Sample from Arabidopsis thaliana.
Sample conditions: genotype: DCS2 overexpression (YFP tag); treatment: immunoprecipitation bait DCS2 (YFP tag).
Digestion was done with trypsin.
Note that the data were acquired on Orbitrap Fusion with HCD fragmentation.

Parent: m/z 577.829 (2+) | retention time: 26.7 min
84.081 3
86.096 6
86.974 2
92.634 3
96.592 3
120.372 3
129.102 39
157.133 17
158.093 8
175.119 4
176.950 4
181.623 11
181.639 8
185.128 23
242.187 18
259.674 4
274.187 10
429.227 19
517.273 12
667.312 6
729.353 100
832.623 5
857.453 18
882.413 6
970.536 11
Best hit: AILKPDNEVR
Estimated probability: 99%
Modified residues: none
Theoretical neutral mass: 1153.6455 Da
Precursor neutral mass: 1153.643 Da
Peptide ends: one end was not made by the enzyme
Order not shown by the fragments: A1-I2, P5-D6, N7-E8
Assignments:
  175.12 y1
  274.19 y2
  517.27 y4
  729.35 y6
  857.45 y7
  429.23 y7^2
  970.54 y8
  185.13 b2
  158.09 y1-NH3
  157.13 a2
  242.19 LK internal
  84.08 imm. K-NH3
  86.10 imm. L/I